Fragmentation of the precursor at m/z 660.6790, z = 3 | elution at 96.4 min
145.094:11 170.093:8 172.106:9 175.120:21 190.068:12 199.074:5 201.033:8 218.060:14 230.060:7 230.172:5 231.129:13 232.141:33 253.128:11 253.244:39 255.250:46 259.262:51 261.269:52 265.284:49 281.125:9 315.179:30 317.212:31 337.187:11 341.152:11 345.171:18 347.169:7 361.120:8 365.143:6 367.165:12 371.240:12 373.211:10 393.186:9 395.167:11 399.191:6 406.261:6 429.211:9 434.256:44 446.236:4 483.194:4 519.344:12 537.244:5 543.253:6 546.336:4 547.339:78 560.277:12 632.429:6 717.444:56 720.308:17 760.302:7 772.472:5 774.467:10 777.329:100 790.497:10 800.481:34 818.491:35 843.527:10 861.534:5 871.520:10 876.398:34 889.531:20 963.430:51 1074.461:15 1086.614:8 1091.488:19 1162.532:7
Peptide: [+304.2071]-EILGTAQSVGC[+57.0215]NVDGR (very high, 99%)
Theoretical neutral mass: 1979.0067 Da; Precursor mass error: +4.3 ppm; Bonds covered: 14 of 15; Precursor neutral mass: 1979.015 Da; Order not fixed by the main ion series: L3-G4
Ion assignments: y1 (175.120) | y2 (232.141) | y3 (347.169) | y4 (446.236) | y5 (560.277) | y6 (720.308) | y7 (777.329) | y8 (876.398) | y9 (963.430) | y10 (1091.488) | y11 (1162.532) | b1 (434.256) | b2 (547.339) | b4 (717.444) | b5 (818.491) | b6 (889.531) | y4-NH3 (429.211) | y5-NH3 (543.253) | y7-NH3 (760.302) | y10-NH3 (1074.461) | y10-H2O 2+ (537.244) | b5-H2O (800.481) | b6-H2O (871.520) | b8-H2O (1086.614) | a1 (406.261) | a2 (519.344) | a3 (632.429) | a5 (790.497) | a6 (861.534) | internal-GC[+57.0215] (218.060)

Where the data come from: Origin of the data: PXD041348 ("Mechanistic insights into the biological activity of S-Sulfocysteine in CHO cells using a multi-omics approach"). The biological material was derived from Cricetulus griseus. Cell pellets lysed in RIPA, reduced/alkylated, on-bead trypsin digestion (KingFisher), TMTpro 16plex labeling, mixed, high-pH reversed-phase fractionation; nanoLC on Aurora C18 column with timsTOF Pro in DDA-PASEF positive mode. Sample details: run type: fraction series; strain: CHO-K1 GS; material: cells; extract: tryptic peptides, high pH reversed-phase fraction; fraction: fraction 2. Digested with trypsin. Measured on timsTOF Pro.